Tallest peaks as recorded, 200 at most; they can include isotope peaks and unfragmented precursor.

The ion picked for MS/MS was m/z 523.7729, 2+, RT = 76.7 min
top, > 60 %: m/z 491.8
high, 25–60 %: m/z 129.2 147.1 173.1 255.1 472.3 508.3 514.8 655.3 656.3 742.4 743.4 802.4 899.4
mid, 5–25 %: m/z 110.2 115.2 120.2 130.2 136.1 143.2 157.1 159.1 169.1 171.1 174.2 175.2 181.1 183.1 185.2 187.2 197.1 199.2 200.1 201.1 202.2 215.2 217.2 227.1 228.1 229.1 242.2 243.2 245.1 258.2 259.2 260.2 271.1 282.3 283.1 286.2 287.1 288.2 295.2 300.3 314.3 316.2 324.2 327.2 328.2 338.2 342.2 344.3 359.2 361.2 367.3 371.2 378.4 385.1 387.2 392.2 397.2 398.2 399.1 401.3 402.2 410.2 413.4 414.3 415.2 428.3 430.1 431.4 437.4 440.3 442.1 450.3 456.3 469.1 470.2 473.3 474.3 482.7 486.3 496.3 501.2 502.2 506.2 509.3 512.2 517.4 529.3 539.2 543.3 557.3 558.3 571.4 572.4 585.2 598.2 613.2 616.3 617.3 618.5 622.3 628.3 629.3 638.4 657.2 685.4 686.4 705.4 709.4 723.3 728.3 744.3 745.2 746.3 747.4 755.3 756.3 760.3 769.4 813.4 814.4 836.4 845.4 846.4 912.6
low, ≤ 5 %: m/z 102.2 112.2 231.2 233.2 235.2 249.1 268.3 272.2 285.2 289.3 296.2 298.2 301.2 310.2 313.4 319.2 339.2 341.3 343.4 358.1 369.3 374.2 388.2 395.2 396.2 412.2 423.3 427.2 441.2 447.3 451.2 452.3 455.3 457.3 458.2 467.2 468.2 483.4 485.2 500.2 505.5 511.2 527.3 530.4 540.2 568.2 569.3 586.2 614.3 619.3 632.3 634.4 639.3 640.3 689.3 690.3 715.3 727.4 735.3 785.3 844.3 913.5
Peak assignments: y1 147.1, b2-H2O 227.1, y2-H2O 242.2, y2-NH3 243.2, b2 245.1, y4++ 255.1, y2 260.2, y3 361.2, b3 392.2, y7++ 450.3, y4 508.3, y4 13C 509.3, precursor-H2O++ 514.8, b4 539.2, b4 13C 540.2, y5 655.3, y6 802.4, y7 899.4
Potential peptides:
* M(+15.99)PFFFTLK | 0.99
Modified residues: oxidation on M1
Precursor error: +0.5 ppm
Explained intensity: 18%
Bonds covered: 7 of 7
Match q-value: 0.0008
Precursor neutral mass: 1045.531 Da
Residues the ladder does not order: none

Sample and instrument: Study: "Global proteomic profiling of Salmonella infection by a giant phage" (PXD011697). This sample is of Salmonella phage SPN3US origin. Sample conditions: material: cells; medium: M9CA medium with glucose. Proteins were digested with trypsin. The data come from Orbitrap Fusion Lumos. Low-resolution MS/MS; allow 0.5 m/z on fragment masses.